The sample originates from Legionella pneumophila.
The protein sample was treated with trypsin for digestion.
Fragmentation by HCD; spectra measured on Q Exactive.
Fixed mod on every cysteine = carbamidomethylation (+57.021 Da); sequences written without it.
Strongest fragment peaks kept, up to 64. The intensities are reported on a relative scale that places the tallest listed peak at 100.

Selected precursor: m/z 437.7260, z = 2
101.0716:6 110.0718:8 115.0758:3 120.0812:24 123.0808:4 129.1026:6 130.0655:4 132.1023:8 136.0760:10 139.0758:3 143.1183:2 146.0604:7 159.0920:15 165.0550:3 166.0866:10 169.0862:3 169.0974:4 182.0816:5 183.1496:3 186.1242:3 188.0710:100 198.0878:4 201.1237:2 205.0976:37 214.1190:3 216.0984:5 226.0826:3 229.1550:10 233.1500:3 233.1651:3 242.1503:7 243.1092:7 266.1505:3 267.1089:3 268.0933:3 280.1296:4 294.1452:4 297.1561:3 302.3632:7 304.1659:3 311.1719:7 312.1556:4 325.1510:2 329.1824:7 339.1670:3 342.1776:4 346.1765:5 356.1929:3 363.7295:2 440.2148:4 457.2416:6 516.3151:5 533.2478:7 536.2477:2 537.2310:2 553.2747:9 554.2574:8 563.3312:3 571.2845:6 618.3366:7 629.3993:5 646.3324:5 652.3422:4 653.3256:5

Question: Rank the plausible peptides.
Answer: QSLQNVW
Posterior probability: 98%

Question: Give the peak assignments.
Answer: 205.10 y1, 304.17 y2, 216.10 b2, 329.18 b3, 457.24 b4, 571.28 b5, 198.09 b2-H2O, 311.17 b3-H2O, 312.16 b3-NH3, 440.21 b4-NH3, 553.27 b5-H2O, 554.26 b5-NH3, 652.34 b6-H2O, 653.33 b6-NH3, 101.07 a1, 342.18 int(QNV), 356.19 int(LQN), 159.09 immonium W

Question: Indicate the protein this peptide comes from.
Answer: Acyl-CoA desaturase (JBJ86_08145, A0AAN5T0T0), residues 343 to 349 (not unique: other genes encoding it, 5).

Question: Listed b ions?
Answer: b2, b3, b4 and b5.

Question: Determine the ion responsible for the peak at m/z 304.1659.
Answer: mz=304.1659; ion=y2; description=the last 2 residues (VW), charge 1+